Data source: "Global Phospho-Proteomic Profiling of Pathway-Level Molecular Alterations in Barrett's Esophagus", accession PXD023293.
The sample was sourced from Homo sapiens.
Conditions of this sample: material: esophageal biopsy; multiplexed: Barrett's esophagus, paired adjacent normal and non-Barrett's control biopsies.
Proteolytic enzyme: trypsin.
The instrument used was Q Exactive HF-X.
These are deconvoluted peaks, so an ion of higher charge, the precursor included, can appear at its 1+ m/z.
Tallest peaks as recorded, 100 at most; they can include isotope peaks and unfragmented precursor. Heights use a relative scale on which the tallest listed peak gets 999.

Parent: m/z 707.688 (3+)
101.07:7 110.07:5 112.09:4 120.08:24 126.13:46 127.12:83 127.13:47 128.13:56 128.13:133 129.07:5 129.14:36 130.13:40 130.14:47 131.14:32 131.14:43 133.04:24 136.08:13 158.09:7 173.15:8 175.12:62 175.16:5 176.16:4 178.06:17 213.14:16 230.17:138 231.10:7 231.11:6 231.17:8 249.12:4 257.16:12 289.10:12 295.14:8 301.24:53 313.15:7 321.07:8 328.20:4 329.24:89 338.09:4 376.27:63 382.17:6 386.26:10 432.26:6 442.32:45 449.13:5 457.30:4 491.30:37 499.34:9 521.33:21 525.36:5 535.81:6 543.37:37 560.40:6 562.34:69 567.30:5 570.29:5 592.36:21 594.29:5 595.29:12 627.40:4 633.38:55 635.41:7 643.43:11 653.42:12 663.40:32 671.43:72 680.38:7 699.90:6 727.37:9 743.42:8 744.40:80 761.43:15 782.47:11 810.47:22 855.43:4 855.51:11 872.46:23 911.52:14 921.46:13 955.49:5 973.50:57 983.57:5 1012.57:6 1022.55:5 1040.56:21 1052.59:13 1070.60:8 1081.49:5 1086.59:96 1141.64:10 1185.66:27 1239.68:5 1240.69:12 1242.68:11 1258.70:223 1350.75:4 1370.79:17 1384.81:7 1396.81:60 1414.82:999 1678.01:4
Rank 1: YK[+229.1629]AAFTEC[+57.0215]C[+57.0215]QAADK[+229.1629]
Certainty: 0.99
Modified residues: a TMT 6/10/11-plex tag on K2, carbamidomethylation on C8, carbamidomethylation on C9 and a TMT 6/10/11-plex tag on K14 | Intensity explained: 34% | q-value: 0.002 | Order not shown by the fragments: Y1-K2
Fragment assignments: y1 (376.27), y2 (491.30), y3 (562.34), y4 (633.38), y5 (761.43), y6 (921.46), y7 (1081.49), b2 (521.33), b3 (592.36), b4 (663.40), b5 (810.47), b6 (911.52), b7 (1040.56), y5-H2O (743.42), b7-H2O (1022.55), a4 (635.41), a5 (782.47), a7 (1012.57), Q immonium (101.07), F immonium (120.08), C(cam) immonium (133.04), Y immonium (136.08), cleaved tag (230.17), tag reporter (126.13), tag reporter (127.12), tag reporter (127.13), tag reporter (128.13), tag reporter (128.13), tag reporter (129.14), tag reporter (130.13), tag reporter (130.14), tag reporter (131.14), tag reporter (131.14), cleaved tag 13C (231.17)